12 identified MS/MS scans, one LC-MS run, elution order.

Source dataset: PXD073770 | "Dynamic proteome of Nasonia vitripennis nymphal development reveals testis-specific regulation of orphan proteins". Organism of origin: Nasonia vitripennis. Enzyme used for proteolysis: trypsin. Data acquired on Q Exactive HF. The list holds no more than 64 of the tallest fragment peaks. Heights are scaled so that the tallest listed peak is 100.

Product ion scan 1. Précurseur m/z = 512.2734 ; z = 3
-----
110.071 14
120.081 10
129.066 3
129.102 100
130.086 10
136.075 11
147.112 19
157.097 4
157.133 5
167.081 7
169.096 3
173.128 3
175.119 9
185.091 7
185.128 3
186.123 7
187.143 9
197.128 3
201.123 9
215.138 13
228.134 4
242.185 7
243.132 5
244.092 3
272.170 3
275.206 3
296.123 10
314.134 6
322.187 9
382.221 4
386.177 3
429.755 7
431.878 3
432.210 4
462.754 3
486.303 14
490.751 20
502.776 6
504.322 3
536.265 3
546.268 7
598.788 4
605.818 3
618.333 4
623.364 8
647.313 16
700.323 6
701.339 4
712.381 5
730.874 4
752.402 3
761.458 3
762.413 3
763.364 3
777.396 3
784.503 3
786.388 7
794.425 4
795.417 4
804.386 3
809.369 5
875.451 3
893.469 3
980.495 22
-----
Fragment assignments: {"175.12": "y_1", "486.30": "y_4", "623.36": "y_5", "752.40": "y_6", "980.50": "y_8", "490.75": "y_8 2+", "598.79": "y_10 2+", "647.31": "y_11 2+", "431.88": "y_11 3+", "242.19": "b_2", "186.12": "y_3-H2O 2+", "546.27": "y_9-H2O 2+", "296.12": "int. PSE-H2O", "314.13": "int. PSE", "110.07": "Imm-H", "432.21": "y_11 3+ iso1"}
Peptide: LKPSEPMEHPITR - 99%

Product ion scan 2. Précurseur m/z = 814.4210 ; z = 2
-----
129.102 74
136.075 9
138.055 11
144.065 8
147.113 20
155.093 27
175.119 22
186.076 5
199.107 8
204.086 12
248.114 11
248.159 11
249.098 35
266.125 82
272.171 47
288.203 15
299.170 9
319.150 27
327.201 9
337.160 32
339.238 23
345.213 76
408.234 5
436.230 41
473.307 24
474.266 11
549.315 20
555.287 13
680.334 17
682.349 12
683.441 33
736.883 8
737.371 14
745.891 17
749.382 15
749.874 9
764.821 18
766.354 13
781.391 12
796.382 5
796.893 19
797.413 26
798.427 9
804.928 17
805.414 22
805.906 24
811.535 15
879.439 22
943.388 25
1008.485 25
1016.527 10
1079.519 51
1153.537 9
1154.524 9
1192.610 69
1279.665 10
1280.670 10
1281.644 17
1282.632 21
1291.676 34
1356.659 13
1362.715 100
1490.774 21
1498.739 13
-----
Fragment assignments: {"175.12": "y_1", "272.17": "y_2", "766.35": "y_6", "879.44": "y_7", "1008.49": "y_8", "1079.52": "y_9", "1192.61": "y_10", "1291.68": "y_11", "1362.72": "y_12", "1490.77": "y_13", "745.89": "y_13 2+", "266.13": "b_2", "337.16": "b_3", "436.23": "b_4", "549.32": "b_5", "749.38": "b_7", "1356.66": "b_12", "736.88": "y_13-H2O 2+", "737.37": "y_13-NH3 2+", "248.11": "b_2-H2O", "249.10": "b_2-NH3", "319.15": "b_3-H2O", "408.23": "a_4", "805.41": "parent-H2O 2+", "805.91": "parent-NH3 2+", "299.17": "int. QAV"}
Peptide: HQAVLAEINNHEPR - 99%
Apparently also in the isolation window: KSMSSYC(+57.02)VPLKPTK [z=2] - y_1 147.11, y_2 248.16, y_3 345.21, y_4 473.31, y_6 683.44, b_10 1153.54, y_11 1279.67

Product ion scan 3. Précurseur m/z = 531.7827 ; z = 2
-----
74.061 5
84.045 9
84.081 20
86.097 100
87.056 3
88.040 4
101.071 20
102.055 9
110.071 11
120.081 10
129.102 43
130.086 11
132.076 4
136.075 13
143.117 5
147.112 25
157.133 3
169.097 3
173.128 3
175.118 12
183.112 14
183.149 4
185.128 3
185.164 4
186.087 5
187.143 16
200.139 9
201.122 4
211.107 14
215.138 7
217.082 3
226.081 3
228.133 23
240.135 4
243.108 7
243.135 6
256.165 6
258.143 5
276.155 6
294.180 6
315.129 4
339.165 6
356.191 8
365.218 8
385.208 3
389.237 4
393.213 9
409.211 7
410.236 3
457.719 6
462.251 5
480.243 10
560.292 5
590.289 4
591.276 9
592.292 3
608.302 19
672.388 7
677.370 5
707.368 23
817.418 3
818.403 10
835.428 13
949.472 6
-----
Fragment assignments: {"147.11": "y_1", "294.18": "y_2", "365.22": "y_3", "480.24": "y_4", "608.30": "y_5", "707.37": "y_6", "835.43": "y_7", "949.47": "y_8", "228.13": "b_2", "356.19": "b_3", "129.10": "y_1-H2O", "130.09": "y_1-NH3", "590.29": "y_5-H2O", "591.28": "y_5-NH3", "817.42": "y_7-H2O", "818.40": "y_7-NH3", "409.21": "y_7-H2O 2+", "211.11": "b_2-NH3", "339.17": "b_3-NH3", "200.14": "a_2", "243.11": "int. NQ", "315.13": "int. QDA", "84.05": "Imm-Q-NH3", "84.08": "Imm-K-NH3", "86.10": "Imm-L/I", "87.06": "Imm-N", "88.04": "Imm-D", "101.07": "Imm-Q", "120.08": "Imm-F"}
Peptide: LNQVQDAFK - 99%

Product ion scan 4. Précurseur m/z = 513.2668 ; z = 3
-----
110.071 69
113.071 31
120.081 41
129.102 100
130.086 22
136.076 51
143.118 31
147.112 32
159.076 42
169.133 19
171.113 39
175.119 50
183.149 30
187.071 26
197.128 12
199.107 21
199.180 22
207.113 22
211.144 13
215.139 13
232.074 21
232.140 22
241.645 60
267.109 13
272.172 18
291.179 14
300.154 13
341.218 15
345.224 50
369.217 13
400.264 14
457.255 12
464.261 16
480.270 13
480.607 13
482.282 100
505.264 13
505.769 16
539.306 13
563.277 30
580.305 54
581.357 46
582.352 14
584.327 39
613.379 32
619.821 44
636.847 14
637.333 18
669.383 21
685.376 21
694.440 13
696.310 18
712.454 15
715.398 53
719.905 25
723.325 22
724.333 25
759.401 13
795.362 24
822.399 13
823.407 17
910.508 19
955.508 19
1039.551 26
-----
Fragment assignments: {"147.11": "y_1", "505.26": "y_4", "715.40": "y_6", "505.77": "y_9 2+", "563.28": "y_10 2+", "619.82": "y_11 2+", "187.07": "b_2", "300.15": "b_3", "129.10": "y_1-H2O", "130.09": "y_1-NH3", "159.08": "a_2", "110.07": "Imm-H"}
Peptide: DAILDGTHPITQEK - 99%
Apparently also in the isolation window: HELVDEVVNVKPR [z=3] - y_1 175.12, b_2 267.11, y_2 272.17, y_3 400.26, y_5 613.38, b_6 723.33, b_7 822.40

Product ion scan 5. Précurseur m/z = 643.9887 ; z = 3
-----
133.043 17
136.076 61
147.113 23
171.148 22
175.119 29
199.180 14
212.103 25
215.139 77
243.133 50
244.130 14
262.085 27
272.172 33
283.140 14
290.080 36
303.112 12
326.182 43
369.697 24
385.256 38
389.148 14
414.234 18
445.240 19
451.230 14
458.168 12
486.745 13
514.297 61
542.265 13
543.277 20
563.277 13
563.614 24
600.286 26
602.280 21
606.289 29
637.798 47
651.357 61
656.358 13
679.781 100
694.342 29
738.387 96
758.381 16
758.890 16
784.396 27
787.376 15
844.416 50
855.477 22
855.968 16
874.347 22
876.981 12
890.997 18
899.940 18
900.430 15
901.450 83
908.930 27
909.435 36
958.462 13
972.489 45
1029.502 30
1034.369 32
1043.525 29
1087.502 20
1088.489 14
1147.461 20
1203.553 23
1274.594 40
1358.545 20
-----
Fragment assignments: {"175.12": "y_1", "272.17": "y_2", "385.26": "y_3", "514.30": "y_4", "651.36": "y_5", "326.18": "y_5 2+", "738.39": "y_6", "369.70": "y_6 2+", "901.45": "y_7", "451.23": "y_7 2+", "972.49": "y_8", "486.75": "y_8 2+", "1043.53": "y_9", "1203.55": "y_10", "602.28": "y_10 2+", "1274.59": "y_11", "637.80": "y_11 2+", "694.34": "y_12 2+", "758.38": "y_13 2+", "844.42": "y_15 2+", "563.28": "y_15 3+", "908.93": "y_16 2+", "606.29": "y_16 3+", "243.13": "b_2", "543.28": "b_5", "656.36": "b_6", "958.46": "b_9", "1029.50": "b_10", "215.14": "a_2", "244.13": "int. DK", "303.11": "int. AC(+57.02)A", "414.23": "int. GDKI", "133.04": "Imm-C(cam)", "136.08": "Imm-Y", "563.61": "y_15 3+ iso1", "909.44": "y_16 2+ iso1"}
Peptide: IEGDKIAC(+57.02)AAYSHELPR - 99%

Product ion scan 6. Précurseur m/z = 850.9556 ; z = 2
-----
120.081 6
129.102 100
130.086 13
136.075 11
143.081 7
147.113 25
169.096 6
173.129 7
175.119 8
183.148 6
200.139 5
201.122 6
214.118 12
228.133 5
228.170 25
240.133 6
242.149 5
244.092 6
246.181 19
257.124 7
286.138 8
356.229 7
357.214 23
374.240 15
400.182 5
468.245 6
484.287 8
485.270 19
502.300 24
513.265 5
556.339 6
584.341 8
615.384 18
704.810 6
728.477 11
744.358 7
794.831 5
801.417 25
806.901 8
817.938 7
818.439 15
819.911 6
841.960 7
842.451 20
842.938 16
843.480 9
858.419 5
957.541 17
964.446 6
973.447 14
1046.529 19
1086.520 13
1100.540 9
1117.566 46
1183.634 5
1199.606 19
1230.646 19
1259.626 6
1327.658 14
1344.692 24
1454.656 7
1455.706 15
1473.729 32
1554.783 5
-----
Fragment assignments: {"147.11": "y_1", "246.18": "y_2", "374.24": "y_3", "502.30": "y_4", "615.38": "y_5", "728.48": "y_6", "843.48": "y_7", "957.54": "y_8", "1117.57": "y_9", "1230.65": "y_10", "1344.69": "y_11", "1473.73": "y_12", "801.42": "y_13 2+", "228.17": "b_2", "357.21": "b_3", "584.34": "b_5", "744.36": "b_6", "858.42": "b_7", "973.45": "b_8", "1086.52": "b_9", "1199.61": "b_10", "1327.66": "b_11", "1455.71": "b_12", "1554.78": "b_13", "129.10": "y_1-H2O", "130.09": "y_1-NH3", "356.23": "y_3-H2O", "484.29": "y_4-H2O", "485.27": "y_4-NH3", "1100.54": "y_9-NH3", "841.96": "parent-H2O 2+", "842.45": "parent-NH3 2+", "200.14": "int. NL-CO", "228.13": "int. NL", "242.15": "int. IQ", "244.09": "int. EN", "257.12": "int. QQ"}
Peptide: VKENLC(+57.02)NDIIQQVK - 99%

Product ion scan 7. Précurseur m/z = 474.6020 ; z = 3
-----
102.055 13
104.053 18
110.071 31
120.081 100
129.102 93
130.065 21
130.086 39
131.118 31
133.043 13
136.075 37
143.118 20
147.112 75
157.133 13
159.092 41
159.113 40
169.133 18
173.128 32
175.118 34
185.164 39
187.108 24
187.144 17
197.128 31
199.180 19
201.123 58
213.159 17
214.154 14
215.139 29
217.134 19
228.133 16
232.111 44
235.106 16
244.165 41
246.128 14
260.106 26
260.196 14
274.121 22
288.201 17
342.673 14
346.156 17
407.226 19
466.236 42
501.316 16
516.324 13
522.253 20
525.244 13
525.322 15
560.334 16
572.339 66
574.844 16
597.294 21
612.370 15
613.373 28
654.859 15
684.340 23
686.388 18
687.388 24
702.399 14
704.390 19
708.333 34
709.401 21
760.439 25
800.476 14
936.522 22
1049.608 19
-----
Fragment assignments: {"147.11": "y_1", "260.20": "y_2", "572.34": "y_5", "709.40": "y_6", "936.52": "y_8", "1049.61": "y_9", "574.84": "y_10 2+", "654.86": "y_11 2+", "274.12": "b_2", "129.10": "y_1-H2O", "130.09": "y_1-NH3", "246.13": "a_2", "110.07": "Imm-H", "133.04": "Imm-C(cam)"}
Peptide: IC(+57.02)VLNLHPQSLK - 99%

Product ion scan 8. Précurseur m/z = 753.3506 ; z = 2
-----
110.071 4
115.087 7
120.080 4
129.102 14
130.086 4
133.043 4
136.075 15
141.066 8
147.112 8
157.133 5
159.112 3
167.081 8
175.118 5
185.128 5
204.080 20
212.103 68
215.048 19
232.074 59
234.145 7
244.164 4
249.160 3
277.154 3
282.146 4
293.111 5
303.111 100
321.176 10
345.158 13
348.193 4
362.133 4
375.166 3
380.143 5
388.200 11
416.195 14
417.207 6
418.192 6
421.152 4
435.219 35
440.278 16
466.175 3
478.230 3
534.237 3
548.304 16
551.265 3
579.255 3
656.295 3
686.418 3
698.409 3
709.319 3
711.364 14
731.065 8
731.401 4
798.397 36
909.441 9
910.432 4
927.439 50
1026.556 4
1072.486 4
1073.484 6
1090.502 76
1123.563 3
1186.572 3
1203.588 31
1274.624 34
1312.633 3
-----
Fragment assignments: {"147.11": "y_1", "234.15": "y_2", "321.18": "y_3", "435.22": "y_4", "548.30": "y_5", "711.36": "y_6", "798.40": "y_7", "927.44": "y_8", "1090.50": "y_9", "1203.59": "y_10", "1274.62": "y_11", "232.07": "b_2", "303.11": "b_3", "416.20": "b_4", "579.26": "b_5", "129.10": "y_1-H2O", "130.09": "y_1-NH3", "417.21": "y_4-H2O", "418.19": "y_4-NH3", "1072.49": "y_9-H2O", "1073.48": "y_9-NH3", "709.32": "y_12-NH3 2+", "204.08": "a_2", "388.20": "a_4", "551.27": "a_5", "157.13": "int. AL-CO", "185.13": "int. AL", "249.16": "int. LY-CO", "277.15": "int. LY", "293.11": "int. YE", "345.16": "int. C(+57.02)AL", "348.19": "int. ALY", "362.13": "int. YES-H2O", "380.14": "int. YES", "478.23": "int. SYIN", "133.04": "Imm-C(cam)", "136.08": "Imm-Y"}
Peptide: AC(+57.02)ALYESYINSSK - 99%

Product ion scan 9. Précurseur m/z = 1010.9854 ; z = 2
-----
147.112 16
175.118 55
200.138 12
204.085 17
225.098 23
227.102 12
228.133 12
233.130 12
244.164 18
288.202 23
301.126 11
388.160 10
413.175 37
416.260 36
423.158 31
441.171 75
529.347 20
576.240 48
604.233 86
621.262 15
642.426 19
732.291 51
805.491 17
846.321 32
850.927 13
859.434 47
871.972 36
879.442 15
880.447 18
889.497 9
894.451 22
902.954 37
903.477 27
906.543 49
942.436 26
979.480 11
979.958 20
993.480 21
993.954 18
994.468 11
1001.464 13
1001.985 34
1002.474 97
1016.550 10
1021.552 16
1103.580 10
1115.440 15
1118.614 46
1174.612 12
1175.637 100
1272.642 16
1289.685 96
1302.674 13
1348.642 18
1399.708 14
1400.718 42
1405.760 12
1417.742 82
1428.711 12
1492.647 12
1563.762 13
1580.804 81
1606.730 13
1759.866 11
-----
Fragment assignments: {"175.12": "y_1", "288.20": "y_2", "416.26": "y_3", "529.35": "y_4", "642.43": "y_5", "805.49": "y_6", "906.54": "y_7", "1021.55": "y_8", "1118.61": "y_9", "1175.64": "y_10", "1289.69": "y_11", "1417.74": "y_12", "1580.80": "y_13", "859.43": "y_14 2+", "902.95": "y_15 2+", "441.17": "b_4", "604.23": "b_5", "732.29": "b_6", "1115.44": "b_10", "1492.65": "b_13", "1272.64": "y_11-NH3", "1399.71": "y_12-H2O", "1400.72": "y_12-NH3", "1563.76": "y_13-NH3", "850.93": "y_14-NH3 2+", "423.16": "b_4-H2O", "413.18": "a_4", "576.24": "a_5", "1001.99": "parent-H2O 2+", "1002.47": "parent-NH3 2+", "225.10": "int. SH", "301.13": "int. HY", "388.16": "int. SHY"}
Peptide: SESHYQNGPDTYLLQLR - 99%

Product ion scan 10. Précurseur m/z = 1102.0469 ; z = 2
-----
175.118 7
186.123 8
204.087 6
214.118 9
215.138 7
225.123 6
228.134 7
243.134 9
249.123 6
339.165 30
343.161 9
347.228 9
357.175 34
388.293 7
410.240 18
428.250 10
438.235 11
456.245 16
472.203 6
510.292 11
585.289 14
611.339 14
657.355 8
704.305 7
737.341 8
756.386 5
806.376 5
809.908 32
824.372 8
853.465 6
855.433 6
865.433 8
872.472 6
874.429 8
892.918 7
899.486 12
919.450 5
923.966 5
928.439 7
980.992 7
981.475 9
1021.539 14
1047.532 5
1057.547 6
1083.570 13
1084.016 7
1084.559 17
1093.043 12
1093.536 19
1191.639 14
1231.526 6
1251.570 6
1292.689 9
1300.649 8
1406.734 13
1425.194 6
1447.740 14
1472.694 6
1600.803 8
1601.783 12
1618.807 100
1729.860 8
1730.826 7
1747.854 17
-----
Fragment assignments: {"388.29": "y_3", "1021.54": "y_9", "1191.64": "y_11", "1292.69": "y_12", "1406.73": "y_13", "1618.81": "y_15", "809.91": "y_15 2+", "1747.85": "y_16", "874.43": "y_16 2+", "923.97": "y_17 2+", "980.99": "y_18 2+", "243.13": "b_2", "357.18": "b_3", "456.25": "b_4", "585.29": "b_5", "1600.80": "y_15-H2O", "1601.78": "y_15-NH3", "1729.86": "y_16-H2O", "1730.83": "y_16-NH3", "865.43": "y_16-H2O 2+", "225.12": "b_2-H2O", "339.17": "b_3-H2O", "438.24": "b_4-H2O", "215.14": "a_2", "428.25": "a_4", "1093.04": "parent-H2O 2+", "1093.54": "parent-NH3 2+", "186.12": "int. NV-CO", "214.12": "int. NV", "228.13": "int. LN", "343.16": "int. NVE"}
Peptide: ELNVEPDNTGLSC(+57.02)SLADKIK - 90%

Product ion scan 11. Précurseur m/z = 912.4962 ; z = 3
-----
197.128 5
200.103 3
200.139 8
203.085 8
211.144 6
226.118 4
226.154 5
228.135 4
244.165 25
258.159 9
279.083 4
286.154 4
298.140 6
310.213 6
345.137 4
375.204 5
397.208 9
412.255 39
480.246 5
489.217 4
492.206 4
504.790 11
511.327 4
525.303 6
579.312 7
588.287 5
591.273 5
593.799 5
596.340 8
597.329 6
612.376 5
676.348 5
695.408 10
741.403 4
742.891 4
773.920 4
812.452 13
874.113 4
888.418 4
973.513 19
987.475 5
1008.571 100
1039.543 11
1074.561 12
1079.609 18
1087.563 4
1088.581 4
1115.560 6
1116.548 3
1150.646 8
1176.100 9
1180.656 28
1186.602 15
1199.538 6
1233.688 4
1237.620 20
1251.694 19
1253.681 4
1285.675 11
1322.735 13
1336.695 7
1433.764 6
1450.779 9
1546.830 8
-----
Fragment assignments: {"244.17": "y_2", "412.26": "y_4", "511.33": "y_5", "612.38": "y_6", "812.45": "y_8", "1008.57": "y_10", "504.79": "y_10 2+", "1079.61": "y_11", "1180.66": "y_12", "1251.69": "y_13", "1322.74": "y_14", "1450.78": "y_15", "525.30": "b_5", "596.34": "b_6", "695.41": "b_7", "1039.54": "b_10", "1186.60": "b_11", "1285.68": "b_12", "742.89": "b_14 2+", "226.15": "y_2-H2O", "1233.69": "y_13-H2O", "1433.76": "y_15-NH3", "579.31": "b_6-NH3", "197.13": "int. PV", "200.10": "int. QA", "200.14": "int. AK", "228.14": "int. VQ", "298.14": "int. PEA", "375.20": "int. QFV", "397.21": "int. PEAV", "492.21": "int. SEQF"}
Peptide: VAKPEAVSEQFVQAATAPVAETVPAPK - 99%

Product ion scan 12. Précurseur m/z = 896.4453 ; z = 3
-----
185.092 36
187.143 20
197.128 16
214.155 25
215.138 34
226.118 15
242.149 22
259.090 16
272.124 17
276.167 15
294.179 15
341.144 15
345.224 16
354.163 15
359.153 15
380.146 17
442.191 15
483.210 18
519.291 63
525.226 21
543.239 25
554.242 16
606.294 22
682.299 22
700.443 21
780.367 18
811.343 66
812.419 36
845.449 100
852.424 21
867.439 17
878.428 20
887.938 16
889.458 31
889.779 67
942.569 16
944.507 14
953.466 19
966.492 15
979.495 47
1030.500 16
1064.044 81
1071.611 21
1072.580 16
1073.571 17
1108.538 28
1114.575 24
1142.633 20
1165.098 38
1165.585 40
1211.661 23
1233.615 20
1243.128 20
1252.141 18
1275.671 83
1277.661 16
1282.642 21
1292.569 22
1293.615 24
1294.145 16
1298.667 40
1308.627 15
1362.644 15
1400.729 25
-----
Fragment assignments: {"294.18": "y_2", "519.29": "y_4", "845.45": "y_8", "944.51": "y_9", "1275.67": "y_12", "1064.04": "y_20 2+", "1114.58": "y_21 2+", "1165.10": "y_22 2+", "1252.14": "y_24 2+", "867.44": "y_25 3+", "185.09": "b_2", "272.12": "b_3", "359.15": "b_4", "1073.57": "y_10-H2O", "889.46": "y_17-H2O 2+", "1243.13": "y_24-H2O 2+", "341.14": "b_4-H2O", "442.19": "b_5-H2O", "543.24": "b_6-H2O"}
Peptide: SPSSTTPFSSFGTKPSFVPSAAPQFK - 90%